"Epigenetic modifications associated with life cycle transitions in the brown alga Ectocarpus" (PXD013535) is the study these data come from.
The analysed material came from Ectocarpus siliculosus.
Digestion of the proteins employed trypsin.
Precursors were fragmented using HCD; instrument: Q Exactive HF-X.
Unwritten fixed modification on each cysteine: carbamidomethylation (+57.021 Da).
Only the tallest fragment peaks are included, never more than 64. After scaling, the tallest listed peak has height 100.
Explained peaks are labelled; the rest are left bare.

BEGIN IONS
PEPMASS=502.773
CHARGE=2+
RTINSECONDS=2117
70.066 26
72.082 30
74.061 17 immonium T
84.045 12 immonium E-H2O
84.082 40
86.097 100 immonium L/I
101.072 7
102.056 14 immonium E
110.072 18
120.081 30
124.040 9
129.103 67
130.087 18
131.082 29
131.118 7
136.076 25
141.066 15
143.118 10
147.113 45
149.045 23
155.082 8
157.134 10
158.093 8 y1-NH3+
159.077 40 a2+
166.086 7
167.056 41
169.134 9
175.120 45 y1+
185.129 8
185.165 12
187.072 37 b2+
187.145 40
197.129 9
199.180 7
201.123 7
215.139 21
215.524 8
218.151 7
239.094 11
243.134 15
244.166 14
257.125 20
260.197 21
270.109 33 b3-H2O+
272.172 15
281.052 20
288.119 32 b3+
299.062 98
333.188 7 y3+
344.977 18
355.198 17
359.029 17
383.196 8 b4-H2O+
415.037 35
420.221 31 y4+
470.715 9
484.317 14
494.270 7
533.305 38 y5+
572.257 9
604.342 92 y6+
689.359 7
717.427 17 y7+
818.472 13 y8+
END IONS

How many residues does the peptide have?
Residues: 10.

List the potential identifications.
GETIALSSAR, 99%

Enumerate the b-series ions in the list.
b2 and b3.

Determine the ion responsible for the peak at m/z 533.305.
m/z 533.305: y5+, the last 5 residues (LSSAR), charge 1+.

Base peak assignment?
The peak at m/z 86.097 comes from immonium L/I, that is, the immonium ion of leucine or isoleucine.